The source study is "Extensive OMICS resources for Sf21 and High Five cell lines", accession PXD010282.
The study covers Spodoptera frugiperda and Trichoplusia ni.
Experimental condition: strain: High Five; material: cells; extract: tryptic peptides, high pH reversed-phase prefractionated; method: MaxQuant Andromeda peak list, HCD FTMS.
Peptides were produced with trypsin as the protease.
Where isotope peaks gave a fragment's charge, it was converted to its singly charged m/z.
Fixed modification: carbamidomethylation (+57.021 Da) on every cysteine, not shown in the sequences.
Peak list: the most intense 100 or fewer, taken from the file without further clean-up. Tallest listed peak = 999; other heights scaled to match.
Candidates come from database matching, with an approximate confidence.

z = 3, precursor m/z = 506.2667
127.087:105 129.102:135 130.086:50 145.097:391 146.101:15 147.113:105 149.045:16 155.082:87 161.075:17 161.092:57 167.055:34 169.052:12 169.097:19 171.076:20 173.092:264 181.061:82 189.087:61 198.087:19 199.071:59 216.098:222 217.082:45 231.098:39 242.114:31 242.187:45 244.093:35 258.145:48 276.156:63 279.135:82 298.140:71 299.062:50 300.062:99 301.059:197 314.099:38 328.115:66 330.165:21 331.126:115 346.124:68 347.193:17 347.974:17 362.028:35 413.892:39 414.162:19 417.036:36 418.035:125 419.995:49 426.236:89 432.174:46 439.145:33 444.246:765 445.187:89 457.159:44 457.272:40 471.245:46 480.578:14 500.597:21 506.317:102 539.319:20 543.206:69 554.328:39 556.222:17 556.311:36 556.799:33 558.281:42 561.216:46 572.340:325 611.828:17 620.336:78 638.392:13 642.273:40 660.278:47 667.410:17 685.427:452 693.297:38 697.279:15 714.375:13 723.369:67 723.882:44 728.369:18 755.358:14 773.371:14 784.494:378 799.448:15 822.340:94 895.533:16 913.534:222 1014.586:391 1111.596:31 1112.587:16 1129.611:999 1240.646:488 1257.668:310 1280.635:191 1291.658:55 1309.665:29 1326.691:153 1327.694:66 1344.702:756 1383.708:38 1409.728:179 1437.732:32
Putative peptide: ATSQDTEVLKPAEK (confident)
Chemical formula: C64H109N17O25 | Calculated monoisotopic mass: 1515.7781 Da | Explained intensity: 75% | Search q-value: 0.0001 | Neutral mass: 1515.778 Da | Residues the ladder does not order: A1-T2
Matched peaks:
129.102 → y1-H2O
130.086 → y1-NH3
145.097 → a2
146.101 → a2 isotope
147.113 → y1
155.082 → b2-H2O
161.092 → int. TS-CO
169.097 → int. PA
171.076 → int. TS-H2O
173.092 → b2
189.087 → int. TS
198.087 → int. SQ-H2O
199.071 → int. DT-H2O
216.098 → int. SQ
217.082 → int. DT
231.098 → int. TE
242.114 → b3-H2O
242.187 → int. LK
244.093 → int. QD
258.145 → y2-H2O
276.156 → y2
298.140 → int. PAE
328.115 → int. DTE-H2O
330.165 → y3-NH3
331.126 → int. SQD
346.124 → int. DTE
347.193 → y3
426.236 → y4-H2O
432.174 → int. TSQD
444.246 → y4
457.272 → y8^2+
500.597 → p-NH3^3+
554.328 → y5-H2O
556.799 → y10-NH3^2+
572.340 → y5
620.336 → y11-H2O^2+
667.410 → y6-H2O
685.427 → y6
714.375 → y13-H2O^2+
784.494 → y7
895.533 → y8-H2O
913.534 → y8
1014.586 → y9
1111.596 → y10-H2O
1129.611 → y10
1240.646 → y11-NH3
1257.668 → y11
1326.691 → y12-H2O
1327.694 → y12-H2O isotope
1344.702 → y12